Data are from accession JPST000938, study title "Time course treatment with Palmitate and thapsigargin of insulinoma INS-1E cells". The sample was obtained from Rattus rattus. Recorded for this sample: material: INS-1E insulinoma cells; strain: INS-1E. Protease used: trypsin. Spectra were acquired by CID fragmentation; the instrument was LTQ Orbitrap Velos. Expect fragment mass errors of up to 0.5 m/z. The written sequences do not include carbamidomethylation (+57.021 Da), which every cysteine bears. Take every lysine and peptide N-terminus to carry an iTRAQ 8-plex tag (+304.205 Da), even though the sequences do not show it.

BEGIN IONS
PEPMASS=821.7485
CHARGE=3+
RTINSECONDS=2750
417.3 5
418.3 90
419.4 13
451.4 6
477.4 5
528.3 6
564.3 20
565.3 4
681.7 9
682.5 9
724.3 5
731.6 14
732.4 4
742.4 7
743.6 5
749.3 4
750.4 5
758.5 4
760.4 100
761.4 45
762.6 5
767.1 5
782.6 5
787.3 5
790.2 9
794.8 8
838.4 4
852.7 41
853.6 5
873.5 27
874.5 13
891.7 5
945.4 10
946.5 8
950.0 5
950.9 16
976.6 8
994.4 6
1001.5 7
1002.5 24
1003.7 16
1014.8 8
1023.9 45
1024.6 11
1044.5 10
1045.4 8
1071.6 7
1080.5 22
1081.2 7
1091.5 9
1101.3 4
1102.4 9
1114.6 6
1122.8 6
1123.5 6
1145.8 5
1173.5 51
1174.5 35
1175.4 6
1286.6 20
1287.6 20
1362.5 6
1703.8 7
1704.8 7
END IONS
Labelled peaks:
760.4	y7+
418.3	b1+
761.4	y7+ 13C
1023.9	y18++
852.7	b12++
873.5	y8+
1002.5	y9+
564.3	y5+
950.9	b14++
1003.7	y9+ 13C
731.6	b10++
874.5	y8+ 13C
419.4	b1+ 13C
1044.5	b16++
681.7	b9++
1014.8	y18-H2O++
742.4	y7-H2O+
1704.8	b12+ 13C
1703.8	b12+
1362.5	b9+
477.4	y4+
565.3	y5+ 13C
Candidate sequences:
#1 IPAQENEM[+15.9949]EVELPVSTNSR | 90%
Molecular formula: C96[13C]7H171N28[15N]O38S | Calculated monoisotopic mass: 2462.2266 Da | Error: -1.2 ppm | Matched intensity: 58% | Cleavages seen: 8 of 18 | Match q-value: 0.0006 | Source protein: Kinesin-like protein KIF2C (Kif2c, Q62909) | Precursor neutral mass: 2462.224 Da | Order not fixed by the main ion series: P2-E9, P13-V14, N17-R19